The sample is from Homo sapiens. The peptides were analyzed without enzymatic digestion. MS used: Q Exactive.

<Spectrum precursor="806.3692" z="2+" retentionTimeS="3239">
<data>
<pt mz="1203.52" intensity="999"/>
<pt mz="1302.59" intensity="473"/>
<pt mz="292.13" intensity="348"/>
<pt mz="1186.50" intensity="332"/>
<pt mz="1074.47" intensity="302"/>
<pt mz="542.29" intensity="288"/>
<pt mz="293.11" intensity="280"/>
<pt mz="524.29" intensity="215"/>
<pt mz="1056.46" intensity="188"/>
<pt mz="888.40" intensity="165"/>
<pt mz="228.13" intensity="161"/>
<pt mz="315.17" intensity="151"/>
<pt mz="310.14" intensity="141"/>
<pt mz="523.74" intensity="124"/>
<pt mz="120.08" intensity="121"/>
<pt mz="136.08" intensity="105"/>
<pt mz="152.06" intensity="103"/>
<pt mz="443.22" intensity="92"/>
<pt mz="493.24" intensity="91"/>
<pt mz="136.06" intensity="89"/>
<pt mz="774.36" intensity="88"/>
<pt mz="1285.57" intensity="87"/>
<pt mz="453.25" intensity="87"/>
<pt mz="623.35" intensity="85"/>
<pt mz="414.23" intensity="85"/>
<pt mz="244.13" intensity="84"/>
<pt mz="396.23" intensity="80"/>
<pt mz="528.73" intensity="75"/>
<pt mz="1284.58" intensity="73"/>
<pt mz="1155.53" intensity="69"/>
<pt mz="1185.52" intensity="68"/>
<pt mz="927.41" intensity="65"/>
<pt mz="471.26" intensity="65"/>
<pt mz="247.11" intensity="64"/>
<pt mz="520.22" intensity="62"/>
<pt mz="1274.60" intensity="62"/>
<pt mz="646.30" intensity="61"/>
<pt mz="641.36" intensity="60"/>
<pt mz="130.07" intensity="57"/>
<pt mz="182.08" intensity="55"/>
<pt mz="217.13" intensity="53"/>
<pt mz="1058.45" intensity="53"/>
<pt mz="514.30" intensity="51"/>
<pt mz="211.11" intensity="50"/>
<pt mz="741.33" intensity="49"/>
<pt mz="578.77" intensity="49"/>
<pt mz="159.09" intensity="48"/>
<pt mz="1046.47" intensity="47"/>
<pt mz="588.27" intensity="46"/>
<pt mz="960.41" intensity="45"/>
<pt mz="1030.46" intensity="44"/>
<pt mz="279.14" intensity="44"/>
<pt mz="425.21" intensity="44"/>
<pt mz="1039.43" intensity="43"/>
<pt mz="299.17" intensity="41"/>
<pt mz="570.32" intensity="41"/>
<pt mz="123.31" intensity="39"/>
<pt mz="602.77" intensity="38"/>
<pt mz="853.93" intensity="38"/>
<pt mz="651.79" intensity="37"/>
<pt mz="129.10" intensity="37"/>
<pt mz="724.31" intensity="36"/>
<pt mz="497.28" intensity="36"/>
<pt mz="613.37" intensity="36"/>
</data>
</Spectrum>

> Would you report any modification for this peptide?
Nope.

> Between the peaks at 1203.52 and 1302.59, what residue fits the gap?
Gap: 99.07 | Match: valine (V) | Residue mass: 99.07

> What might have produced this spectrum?
FPYTHQNWEVQY [0.99]

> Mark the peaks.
{"1203.52": "b_9+", "1302.59": "b_10+", "292.13": "y_2-H2O+", "1186.50": "b_9-NH3+", "1074.47": "b_8+", "293.11": "y_2-NH3+", "1056.46": "b_8-H2O+", "888.40": "b_7+", "228.13": "int. VQ", "310.14": "y_2+", "120.08": "Imm-F", "136.08": "Imm-Y", "774.36": "b_6+", "1285.57": "b_10-NH3+", "1284.58": "b_10-H2O+", "1185.52": "b_9-H2O+", "646.30": "b_5+", "182.08": "y_1+", "217.13": "a_2+", "741.33": "int. PYTHQN", "159.09": "Imm-W", "602.77": "y_9++", "651.79": "b_10++", "724.31": "y_11-NH3++"}

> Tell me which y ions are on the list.
y1, y2 and y9.

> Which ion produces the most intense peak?
The m/z 1203.52 peak is b_9+, meaning the first 9 residues (FPYTHQNWE), charge 1+.

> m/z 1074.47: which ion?
Identity of m/z 1074.47: b_8+ - the first 8 residues (FPYTHQNW), charge 1+.

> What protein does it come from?
Protein YIF1A (YIF1A, O95070), residues 111 to 122.